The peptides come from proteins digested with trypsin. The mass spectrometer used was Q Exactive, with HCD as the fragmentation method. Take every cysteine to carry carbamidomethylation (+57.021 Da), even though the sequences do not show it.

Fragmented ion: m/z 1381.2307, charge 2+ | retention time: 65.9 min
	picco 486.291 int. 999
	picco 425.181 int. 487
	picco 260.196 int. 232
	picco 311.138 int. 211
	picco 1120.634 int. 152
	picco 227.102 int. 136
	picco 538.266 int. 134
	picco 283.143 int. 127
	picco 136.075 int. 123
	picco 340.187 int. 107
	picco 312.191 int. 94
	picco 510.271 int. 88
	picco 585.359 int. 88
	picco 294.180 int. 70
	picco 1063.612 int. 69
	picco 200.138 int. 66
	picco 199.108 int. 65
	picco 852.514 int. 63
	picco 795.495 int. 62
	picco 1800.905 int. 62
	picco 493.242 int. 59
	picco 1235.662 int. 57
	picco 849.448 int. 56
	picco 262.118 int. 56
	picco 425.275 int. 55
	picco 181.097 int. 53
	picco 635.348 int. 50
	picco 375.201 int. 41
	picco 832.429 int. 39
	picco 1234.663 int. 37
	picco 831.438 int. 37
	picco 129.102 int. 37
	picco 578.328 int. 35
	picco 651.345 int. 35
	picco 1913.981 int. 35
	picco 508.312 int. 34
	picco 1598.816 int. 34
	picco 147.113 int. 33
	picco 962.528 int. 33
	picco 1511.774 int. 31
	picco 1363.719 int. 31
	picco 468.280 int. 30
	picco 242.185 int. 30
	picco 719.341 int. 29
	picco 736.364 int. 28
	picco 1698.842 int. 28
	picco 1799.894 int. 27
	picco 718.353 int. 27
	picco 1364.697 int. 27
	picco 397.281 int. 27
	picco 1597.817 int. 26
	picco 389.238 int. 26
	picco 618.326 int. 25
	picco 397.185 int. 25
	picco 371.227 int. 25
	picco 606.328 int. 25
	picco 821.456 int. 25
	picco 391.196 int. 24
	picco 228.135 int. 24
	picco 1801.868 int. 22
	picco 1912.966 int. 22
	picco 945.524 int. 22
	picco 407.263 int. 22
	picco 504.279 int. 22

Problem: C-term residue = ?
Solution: Lysine (K).

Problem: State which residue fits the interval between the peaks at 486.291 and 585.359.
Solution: The two peaks differ by 99.068; this matches valine (V), residue mass 99.068.

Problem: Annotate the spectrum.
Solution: 486.291 (y4) | 425.181 (b3) | 260.196 (y2) | 311.138 (b2) | 1120.634 (y11) | 227.102 (int(PE)) | 538.266 (b4) | 283.143 (a2) | 136.075 (Imm-Y) | 340.187 (int(PEL)) | 312.191 (int(LPT)) | 510.271 (a4) | 585.359 (y5) | 294.180 (int(LPT-18)) | 1063.612 (y10) | 200.138 (int(NL-28)) | 199.108 (int(PT)) | 852.514 (y8) | 795.495 (y7) | 849.448 (b7) | 262.118 (int(FN)) | 425.275 (int(LPTI)) | 181.097 (int(PT-18)) | 375.201 (int(FNL)) | 832.429 (b7-17) | 831.438 (b7-18) | 129.102 (y1-18) | 578.328 (int(PNGPLV)) | 1598.816 (y15 isotope) | 147.113 (y1) | 962.528 (b8) | 1363.719 (y13) | 468.280 (y4-18) | 242.185 (y2-18) | 719.341 (b6-17) | 736.364 (b6) | 1698.842 (b15) | 718.353 (b6-18) | 1597.817 (y15) | 389.238 (y3) | 397.185 (a3) | 371.227 (y3-18) | 821.456 (a7) | 228.135 (int(NL)) | 407.263 (int(PLVP))

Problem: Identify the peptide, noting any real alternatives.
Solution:
#1 YFNLPTILTTSFENGPNGPLVPELK (99%)

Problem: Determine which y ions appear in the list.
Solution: y1, y2, y3, y4, y5, y7, y8, y10, y11, y13 and y15.